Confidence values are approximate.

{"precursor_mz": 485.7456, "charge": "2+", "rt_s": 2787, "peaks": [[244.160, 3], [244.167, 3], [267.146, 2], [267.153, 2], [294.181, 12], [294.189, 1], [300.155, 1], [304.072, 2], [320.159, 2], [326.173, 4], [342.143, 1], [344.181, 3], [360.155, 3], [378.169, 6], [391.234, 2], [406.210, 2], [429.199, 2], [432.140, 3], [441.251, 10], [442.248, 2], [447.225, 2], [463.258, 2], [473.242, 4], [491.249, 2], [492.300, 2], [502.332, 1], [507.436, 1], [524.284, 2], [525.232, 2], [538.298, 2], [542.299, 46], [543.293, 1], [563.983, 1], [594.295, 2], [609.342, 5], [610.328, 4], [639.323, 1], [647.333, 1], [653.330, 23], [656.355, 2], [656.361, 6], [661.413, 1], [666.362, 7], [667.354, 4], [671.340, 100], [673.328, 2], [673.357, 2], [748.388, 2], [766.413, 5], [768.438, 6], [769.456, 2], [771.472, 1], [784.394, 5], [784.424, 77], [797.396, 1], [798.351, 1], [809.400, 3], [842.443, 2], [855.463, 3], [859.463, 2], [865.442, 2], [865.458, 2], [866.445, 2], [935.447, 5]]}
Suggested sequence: DALETFFK (prob. 99%)
PTMs: none; Formula: C46H67N9O14; Error: -4.2 ppm; Bonds covered: 6 of 7; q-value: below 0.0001; Source protein: Uncharacterized protein (D1632_00015, A0A3M7LF57); Location: 201-208; Species: Chryseobacterium nematophagum; Stretches of unproven order: F7-K8
Matched peaks: 671.34 -> y5 | 784.42 -> y6 | 542.30 -> y4 | 653.33 -> y5-H2O | 294.18 -> y2 | 441.25 -> y3 | 378.17 -> int. ETF | 766.41 -> y6-H2O | 326.17 -> int. LET-H2O | 344.18 -> int. LET | 855.46 -> y7 | 360.16 -> int. ETF-H2O | 491.25 -> int. LETF | 525.23 -> int. ETFF | 524.28 -> y4-H2O | 429.20 -> b4 | 300.16 -> b3

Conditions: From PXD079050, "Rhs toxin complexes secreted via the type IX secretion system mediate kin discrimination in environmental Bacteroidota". Sample from Chryseobacterium nematophagum. The sample: material: culture supernatant (secreted proteins); genotype: wild type; time: overnight culture; extract: TCA precipitation. The digesting enzyme was trypsin. Recorded on timsTOF HT.